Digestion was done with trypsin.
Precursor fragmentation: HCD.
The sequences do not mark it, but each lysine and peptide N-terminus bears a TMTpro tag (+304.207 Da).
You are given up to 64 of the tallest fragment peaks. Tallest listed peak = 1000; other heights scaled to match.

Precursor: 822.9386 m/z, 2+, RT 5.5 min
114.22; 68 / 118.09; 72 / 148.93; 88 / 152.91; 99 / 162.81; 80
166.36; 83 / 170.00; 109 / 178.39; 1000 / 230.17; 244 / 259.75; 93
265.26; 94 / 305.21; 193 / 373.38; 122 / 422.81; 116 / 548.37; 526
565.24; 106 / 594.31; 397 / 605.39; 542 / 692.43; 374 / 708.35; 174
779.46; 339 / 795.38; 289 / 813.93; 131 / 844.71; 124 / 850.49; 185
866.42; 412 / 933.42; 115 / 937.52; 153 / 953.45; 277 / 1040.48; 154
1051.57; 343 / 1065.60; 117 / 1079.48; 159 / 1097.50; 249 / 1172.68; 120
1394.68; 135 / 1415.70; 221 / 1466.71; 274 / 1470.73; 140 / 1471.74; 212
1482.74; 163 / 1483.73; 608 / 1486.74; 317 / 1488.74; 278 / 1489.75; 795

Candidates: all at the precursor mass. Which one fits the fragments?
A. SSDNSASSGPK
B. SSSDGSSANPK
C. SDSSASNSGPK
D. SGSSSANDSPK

A fits best. Count of matched b and y ions: 14 for A, 2 for B, 8 for C and 2 for D.

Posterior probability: 99%
Identified fragments: 605.39 y3; 548.37 y2; 866.42 b6; 594.31 b3; 692.43 y4; 1051.57 y8; 779.46 y5; 795.38 b5; 953.45 b7; 1097.50 b9; 305.21 intact tag; 850.49 y6; 708.35 b4; 1040.48 b8; 937.52 y7; 813.93 precursor-H2O^2+